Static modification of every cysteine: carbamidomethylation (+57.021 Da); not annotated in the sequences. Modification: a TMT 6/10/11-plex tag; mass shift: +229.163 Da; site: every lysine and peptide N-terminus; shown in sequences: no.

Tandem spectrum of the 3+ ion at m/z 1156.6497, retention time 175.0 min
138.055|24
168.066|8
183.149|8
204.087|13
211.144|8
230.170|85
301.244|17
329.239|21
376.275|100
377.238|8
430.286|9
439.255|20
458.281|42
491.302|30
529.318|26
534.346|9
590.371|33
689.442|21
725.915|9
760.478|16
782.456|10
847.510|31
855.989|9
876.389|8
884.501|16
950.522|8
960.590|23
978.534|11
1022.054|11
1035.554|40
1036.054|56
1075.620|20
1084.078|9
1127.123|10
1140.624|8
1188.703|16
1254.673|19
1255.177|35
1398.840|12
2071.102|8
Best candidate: VEAPQALRENILFGMGNPLLDISAVVDK
Confidence in the match: high
Calculated monoisotopic mass: 3466.9264 Da
Bonds covered: 19 of 27
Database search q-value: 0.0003
Taxon: Homo sapiens
Neutral mass: 3466.927 Da
Peaks accounted for:
ion	m/z
y1	376.275
whole tag	230.170
b17++ M+1	1036.054
b2	458.281
b17++	1035.554
b21++ M+1	1255.177
y3	590.371
y6	847.510
y2	491.302
b3	529.318
y7	960.590
b1	329.239
y4	689.442
y8	1075.620
PLLD internal	439.255
b21++	1254.673
a1	301.244
b14++	884.501
y5	760.478
y9	1188.703
y11	1398.840
b16++	978.534
b12++	782.456
b13++	855.989
b11++	725.915
b18++	1084.078
a2	430.286
PL-CO internal	183.149
b19++	1140.624
PL internal	211.144

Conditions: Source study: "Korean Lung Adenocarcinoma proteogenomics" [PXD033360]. The sample was prepared from Homo sapiens. Experimental condition: material: lung tissue; clinical group: never-smoker lung adenocarcinoma without EGFR or ALK alteration; extract: tryptic peptides, high-pH reversed-phase fraction, global proteome; fraction: 10. The sample was digested using trypsin. MS/MS on Q Exactive, fragmentation by HCD.